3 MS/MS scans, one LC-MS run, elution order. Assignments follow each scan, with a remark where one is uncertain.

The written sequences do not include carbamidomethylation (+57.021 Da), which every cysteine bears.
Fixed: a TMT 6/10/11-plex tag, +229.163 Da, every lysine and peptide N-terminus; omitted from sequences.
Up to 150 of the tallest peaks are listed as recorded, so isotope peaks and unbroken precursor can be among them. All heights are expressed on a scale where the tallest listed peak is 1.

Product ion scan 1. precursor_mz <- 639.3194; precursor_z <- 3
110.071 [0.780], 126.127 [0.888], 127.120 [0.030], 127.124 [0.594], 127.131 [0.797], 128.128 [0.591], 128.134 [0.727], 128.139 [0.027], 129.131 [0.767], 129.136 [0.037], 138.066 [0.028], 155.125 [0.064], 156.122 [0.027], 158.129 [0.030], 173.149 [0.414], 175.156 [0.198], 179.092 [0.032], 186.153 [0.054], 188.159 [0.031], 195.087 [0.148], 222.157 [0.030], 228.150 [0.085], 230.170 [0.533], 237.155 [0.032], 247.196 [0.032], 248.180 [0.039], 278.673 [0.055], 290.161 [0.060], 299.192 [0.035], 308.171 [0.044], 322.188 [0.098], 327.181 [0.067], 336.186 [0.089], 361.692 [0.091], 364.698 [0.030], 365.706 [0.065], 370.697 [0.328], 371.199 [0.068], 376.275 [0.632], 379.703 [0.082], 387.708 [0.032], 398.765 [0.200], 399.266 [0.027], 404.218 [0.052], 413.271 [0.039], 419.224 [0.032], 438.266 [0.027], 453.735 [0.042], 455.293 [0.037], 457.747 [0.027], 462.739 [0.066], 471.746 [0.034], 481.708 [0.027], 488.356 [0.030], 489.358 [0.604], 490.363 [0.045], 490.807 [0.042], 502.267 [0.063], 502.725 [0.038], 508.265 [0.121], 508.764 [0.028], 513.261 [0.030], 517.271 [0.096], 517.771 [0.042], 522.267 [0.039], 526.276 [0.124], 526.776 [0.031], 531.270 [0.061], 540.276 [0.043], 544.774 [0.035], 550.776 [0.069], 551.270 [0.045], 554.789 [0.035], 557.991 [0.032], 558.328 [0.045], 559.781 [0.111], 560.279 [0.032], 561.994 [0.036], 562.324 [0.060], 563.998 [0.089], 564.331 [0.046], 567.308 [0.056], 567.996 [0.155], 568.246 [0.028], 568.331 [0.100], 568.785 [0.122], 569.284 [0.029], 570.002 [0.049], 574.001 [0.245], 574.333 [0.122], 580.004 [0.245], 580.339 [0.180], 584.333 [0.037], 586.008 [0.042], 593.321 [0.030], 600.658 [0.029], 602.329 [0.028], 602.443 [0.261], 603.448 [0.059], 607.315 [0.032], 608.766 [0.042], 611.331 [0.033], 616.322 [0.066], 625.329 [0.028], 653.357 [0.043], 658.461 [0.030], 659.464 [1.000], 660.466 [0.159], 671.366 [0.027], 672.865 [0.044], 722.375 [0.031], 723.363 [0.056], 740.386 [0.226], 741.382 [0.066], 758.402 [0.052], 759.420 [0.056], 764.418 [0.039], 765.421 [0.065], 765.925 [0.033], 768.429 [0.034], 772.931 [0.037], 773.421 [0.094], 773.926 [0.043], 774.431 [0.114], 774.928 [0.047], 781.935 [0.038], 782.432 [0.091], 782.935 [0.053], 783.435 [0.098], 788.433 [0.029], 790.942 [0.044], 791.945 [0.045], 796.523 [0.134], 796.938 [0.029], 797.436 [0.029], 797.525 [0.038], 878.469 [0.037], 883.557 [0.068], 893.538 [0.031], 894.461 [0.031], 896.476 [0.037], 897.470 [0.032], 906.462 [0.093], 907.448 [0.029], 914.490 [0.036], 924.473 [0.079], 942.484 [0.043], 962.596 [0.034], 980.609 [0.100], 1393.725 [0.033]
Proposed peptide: S[+79.9663]RESS[+79.9663]PSHGLLK
Chance of being right: 85%
Competing matches: S[+79.9663]RESSPS[+79.9663]HGLLK (5%)
Localization is not certain.
Error: -0.4 ppm
Share of listed intensity explained: 56%
Taxon: Homo sapiens
Matched peaks, taking the likeliest candidate: 376.28 y1, 489.36 y2, 602.44 y3, 659.46 y4, 796.52 y5, 398.77 y5²⁺, 883.56 y6, 980.61 y7, 490.81 y7²⁺, 962.60 y7-H2O, 455.29 b2-H3PO4, 228.15 b2-H3PO4²⁺, 584.33 b3-H3PO4, 671.37 b4-H3PO4, 336.19 b4-H3PO4²⁺, 608.77 b9-H3PO4²⁺, 308.17 int. HGL, 110.07 imm(H), 230.17 whole tag, 126.13 reporter, 127.12 reporter, 127.12 reporter, 127.13 reporter, 128.13 reporter, 128.13 reporter, 128.14 reporter, 129.13 reporter, 129.14 reporter, 399.27 y5²⁺ isotope, 490.36 y2 isotope, 603.45 y3 isotope, 660.47 y4 isotope, 797.53 y5 isotope

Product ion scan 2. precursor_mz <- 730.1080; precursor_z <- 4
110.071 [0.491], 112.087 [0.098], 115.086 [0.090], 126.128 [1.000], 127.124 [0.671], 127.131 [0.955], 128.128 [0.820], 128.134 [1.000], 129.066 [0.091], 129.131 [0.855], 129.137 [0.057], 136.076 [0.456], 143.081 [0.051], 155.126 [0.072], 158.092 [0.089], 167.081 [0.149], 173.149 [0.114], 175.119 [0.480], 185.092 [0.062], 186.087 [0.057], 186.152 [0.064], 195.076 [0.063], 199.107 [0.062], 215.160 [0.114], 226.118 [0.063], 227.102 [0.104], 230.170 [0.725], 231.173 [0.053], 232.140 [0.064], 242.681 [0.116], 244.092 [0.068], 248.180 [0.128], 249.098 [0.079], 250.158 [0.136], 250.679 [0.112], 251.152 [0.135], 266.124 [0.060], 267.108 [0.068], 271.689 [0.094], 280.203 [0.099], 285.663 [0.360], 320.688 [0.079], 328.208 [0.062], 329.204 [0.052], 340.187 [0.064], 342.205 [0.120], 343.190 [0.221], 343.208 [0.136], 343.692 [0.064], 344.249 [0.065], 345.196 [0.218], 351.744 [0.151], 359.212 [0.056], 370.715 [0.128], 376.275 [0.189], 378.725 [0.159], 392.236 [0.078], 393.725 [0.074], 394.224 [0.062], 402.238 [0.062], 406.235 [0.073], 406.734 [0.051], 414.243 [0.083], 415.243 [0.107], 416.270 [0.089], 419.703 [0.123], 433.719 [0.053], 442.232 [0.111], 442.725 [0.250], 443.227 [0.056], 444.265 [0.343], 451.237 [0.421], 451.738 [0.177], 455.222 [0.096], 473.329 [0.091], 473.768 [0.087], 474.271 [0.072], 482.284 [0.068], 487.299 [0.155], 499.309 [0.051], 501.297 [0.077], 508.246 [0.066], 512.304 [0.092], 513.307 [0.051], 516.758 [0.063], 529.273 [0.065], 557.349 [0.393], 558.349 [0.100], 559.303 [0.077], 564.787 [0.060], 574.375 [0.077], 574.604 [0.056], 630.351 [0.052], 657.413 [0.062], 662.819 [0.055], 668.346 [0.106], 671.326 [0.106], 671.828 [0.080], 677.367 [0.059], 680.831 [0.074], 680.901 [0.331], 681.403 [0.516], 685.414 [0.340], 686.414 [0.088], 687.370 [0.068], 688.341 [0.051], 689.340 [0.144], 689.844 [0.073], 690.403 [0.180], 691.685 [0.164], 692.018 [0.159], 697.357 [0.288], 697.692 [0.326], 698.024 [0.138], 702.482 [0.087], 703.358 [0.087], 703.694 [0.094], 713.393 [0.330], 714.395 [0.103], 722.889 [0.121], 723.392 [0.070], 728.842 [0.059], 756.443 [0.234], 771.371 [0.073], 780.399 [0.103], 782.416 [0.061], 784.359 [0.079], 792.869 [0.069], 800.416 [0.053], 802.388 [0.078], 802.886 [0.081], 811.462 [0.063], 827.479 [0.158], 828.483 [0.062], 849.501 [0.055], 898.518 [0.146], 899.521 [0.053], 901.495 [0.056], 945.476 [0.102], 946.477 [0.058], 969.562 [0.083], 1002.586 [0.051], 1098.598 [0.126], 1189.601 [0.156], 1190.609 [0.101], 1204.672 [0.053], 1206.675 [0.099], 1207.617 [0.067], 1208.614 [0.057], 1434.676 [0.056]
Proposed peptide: RDS[+79.9663]LGAYASQDANEQGQDLGKR
Chance of being right: 85%
Error: -3.6 ppm
Share of listed intensity explained: 40%
Taxon: Homo sapiens
Matched peaks: 175.12 y1, 702.48 y4, 351.74 y4²⁺, 1002.59 y7, 630.35 y9²⁺, 687.37 y10²⁺, 722.89 y11²⁺, 780.40 y12²⁺, 501.30 b2, 251.15 b2²⁺, 419.70 b5²⁺, 455.22 b6²⁺, 158.09 y1-NH3, 285.66 b3-H3PO4²⁺, 342.21 b4-H3PO4²⁺, 370.72 b5-H3PO4²⁺, 811.46 b6-H3PO4, 406.24 b6-H3PO4²⁺, 688.34 b11-H3PO4²⁺, 112.09 imm(R-NH3), 136.08 imm(Y), 230.17 whole tag, 126.13 reporter, 127.12 reporter, 127.13 reporter, 128.13 reporter, 128.13 reporter, 129.13 reporter, 129.14 reporter, 231.17 whole tag isotope, 406.73 b6-H3PO4²⁺ isotope, 723.39 y11²⁺ isotope
Likely co-fragmented peptide: DVLQAAAAEHQDQGQEVNGEVRS[+79.9663]R, 4+, precursor 729.85. Ions: 444.27 b2, 557.35 b3, 756.44 b5, 827.48 b6, 898.52 b7, 1098.60 b9

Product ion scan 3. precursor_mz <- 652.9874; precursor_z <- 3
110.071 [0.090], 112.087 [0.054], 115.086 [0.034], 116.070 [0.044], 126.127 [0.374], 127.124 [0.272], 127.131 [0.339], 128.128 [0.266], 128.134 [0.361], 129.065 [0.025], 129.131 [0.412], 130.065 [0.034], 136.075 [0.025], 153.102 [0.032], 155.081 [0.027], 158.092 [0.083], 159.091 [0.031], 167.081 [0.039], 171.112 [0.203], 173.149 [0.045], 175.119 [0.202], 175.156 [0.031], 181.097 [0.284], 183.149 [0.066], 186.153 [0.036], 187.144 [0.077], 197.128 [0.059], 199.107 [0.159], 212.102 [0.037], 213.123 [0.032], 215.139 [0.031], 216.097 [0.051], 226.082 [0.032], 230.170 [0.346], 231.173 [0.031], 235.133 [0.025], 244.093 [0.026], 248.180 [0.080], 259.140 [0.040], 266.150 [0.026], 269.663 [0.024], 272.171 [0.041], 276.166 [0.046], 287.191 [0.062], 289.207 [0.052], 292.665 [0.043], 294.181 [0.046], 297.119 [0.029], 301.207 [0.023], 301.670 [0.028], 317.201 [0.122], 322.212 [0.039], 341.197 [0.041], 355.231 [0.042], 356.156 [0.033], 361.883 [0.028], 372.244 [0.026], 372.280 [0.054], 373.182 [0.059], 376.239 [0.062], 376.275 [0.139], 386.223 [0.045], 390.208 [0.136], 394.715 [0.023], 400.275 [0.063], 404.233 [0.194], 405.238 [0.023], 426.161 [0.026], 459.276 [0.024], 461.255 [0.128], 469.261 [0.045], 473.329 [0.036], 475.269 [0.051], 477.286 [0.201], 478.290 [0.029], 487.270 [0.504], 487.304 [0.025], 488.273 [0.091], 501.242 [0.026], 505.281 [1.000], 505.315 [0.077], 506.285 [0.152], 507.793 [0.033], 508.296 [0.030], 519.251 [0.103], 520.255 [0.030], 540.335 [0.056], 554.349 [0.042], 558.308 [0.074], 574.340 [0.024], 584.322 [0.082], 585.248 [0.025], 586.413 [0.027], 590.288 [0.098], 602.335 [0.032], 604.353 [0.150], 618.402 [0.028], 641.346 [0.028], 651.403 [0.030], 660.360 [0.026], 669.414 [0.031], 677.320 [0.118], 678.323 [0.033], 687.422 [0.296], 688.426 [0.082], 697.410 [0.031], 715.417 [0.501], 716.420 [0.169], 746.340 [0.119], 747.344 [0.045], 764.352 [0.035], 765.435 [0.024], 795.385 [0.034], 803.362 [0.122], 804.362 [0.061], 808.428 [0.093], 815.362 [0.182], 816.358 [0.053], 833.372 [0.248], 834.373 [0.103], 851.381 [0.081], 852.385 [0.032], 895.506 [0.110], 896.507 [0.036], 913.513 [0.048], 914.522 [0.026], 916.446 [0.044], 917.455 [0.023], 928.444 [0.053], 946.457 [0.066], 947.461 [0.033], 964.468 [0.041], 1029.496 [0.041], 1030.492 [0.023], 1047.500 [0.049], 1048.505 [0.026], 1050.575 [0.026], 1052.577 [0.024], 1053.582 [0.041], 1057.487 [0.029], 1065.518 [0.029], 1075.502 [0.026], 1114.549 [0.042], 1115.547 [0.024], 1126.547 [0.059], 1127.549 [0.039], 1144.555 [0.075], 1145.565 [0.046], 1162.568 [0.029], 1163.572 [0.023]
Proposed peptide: SSTPLPTIS[+79.9663]SSAENTR
Chance of being right: 50%
Competing matches: SSTPLPT[+79.9663]ISSSAENTR (35%); SSTPLPTISS[+79.9663]SAENTR (15%)
Localization is not certain.
Taxon: Homo sapiens
Matched peaks, taking the likeliest candidate: 175.12 y1, 276.17 y2, 390.21 y3, 519.25 y4, 590.29 y5, 677.32 y6, 764.35 y7, 317.20 b1, 404.23 b2, 505.28 b3, 602.34 b4, 715.42 b5, 913.51 b7, 158.09 y1-NH3, 259.14 y2-NH3, 373.18 y3-NH3, 501.24 y4-H2O, 746.34 y7-H2O, 833.37 y8-H3PO4, 946.46 y9-H3PO4, 1047.50 y10-H3PO4, 1144.56 y11-H3PO4, 386.22 b2-H2O, 487.27 b3-H2O, 584.32 b4-H2O, 697.41 b5-H2O, 895.51 b7-H2O, 289.21 a1, 376.24 a2, 477.29 a3, 574.34 a4, 687.42 a5, 171.11 int. TP-CO, 181.10 int. TP-H2O, 187.14 int. TI-CO, 197.13 int. TI-H2O, 199.11 int. TP, 215.14 int. TI, 216.10 int. NT, 226.08 int. EN-H2O, 244.09 int. EN, 112.09 imm(R-NH3), 230.17 whole tag, 126.13 reporter, 127.12 reporter, 127.13 reporter, 128.13 reporter, 128.13 reporter, 129.13 reporter, 231.17 whole tag isotope, 405.24 b2 isotope, 478.29 a3 isotope, 488.27 b3-H2O isotope, 506.29 b3 isotope, 520.26 y4 isotope, 678.32 y6 isotope, 688.43 a5 isotope, 716.42 b5 isotope, 747.34 y7-H2O isotope, 834.37 y8-H3PO4 isotope, 896.51 b7-H2O isotope, 914.52 b7 isotope, 947.46 y9-H3PO4 isotope, 1048.51 y10-H3PO4 isotope, 1145.57 y11-H3PO4 isotope

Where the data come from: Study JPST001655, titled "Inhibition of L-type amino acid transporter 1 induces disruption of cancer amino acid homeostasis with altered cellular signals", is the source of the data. Sample origin: Homo sapiens. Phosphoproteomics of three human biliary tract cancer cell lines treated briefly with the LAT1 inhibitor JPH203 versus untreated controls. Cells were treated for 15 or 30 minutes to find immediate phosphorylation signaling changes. Experimental condition: material: biliary tract cancer cells; strain: KKU-100; time: 15 min; extract: Fe(III)-IMAC phosphopeptide enrichment. The proteins underwent trypsin digestion. The peptides were measured on Q Exactive.